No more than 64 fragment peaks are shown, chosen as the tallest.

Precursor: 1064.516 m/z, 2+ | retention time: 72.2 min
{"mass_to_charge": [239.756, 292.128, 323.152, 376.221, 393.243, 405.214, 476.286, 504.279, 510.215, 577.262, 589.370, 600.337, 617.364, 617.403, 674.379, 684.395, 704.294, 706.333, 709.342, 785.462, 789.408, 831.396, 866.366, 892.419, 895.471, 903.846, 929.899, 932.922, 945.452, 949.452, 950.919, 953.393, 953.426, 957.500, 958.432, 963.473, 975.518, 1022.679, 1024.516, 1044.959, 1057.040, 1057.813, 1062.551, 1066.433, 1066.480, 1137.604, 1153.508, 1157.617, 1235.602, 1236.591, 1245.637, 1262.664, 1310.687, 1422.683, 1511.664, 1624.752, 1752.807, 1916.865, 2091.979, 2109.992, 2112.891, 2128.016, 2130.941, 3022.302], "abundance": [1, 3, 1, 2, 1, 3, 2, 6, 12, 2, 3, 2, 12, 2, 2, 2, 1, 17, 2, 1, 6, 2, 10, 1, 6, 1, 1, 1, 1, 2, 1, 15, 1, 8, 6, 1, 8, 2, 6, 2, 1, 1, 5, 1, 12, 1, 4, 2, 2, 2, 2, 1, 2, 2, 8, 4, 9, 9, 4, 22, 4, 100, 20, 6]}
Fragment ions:
mz,ion
510.22,y4
706.33,y6 +PV
866.37,y7 +C(+57.02)
953.39,y8 +S
1066.48,y9 +L
1153.51,y10 +S
577.26,y10 2+
1511.66,y14
1624.75,y15 +I
1752.81,y16 +Q
958.43,y17 2+ +Y
376.22,b3 +VIY
504.28,b4 +Q
617.36,b5 +I
674.38,b6 +G
789.41,b7 +D
975.52,b9 +SV
1062.55,b10 +S
1262.66,b12 +LS
1422.68,b13 +C(+57.02)
600.34,b5-NH3
957.50,b9-H2O
1157.62,b11-H2O
1245.64,b12-NH3
476.29,a4
589.37,a5
2128.02,precursor
292.13,int(YQ)
405.21,int(IYQ)
Candidate: VIYQIGDSVSLSC(+57.02)PVGM(+15.99)MR (prob. 50%); or VIYQIGDSVSLSC(+57.02)PVGMM(+15.99)R (prob. 50%)
Observed mass: 2127.017 Da

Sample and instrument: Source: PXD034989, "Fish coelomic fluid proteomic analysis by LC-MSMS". Digested with trypsin. Instrument = timsTOF Pro.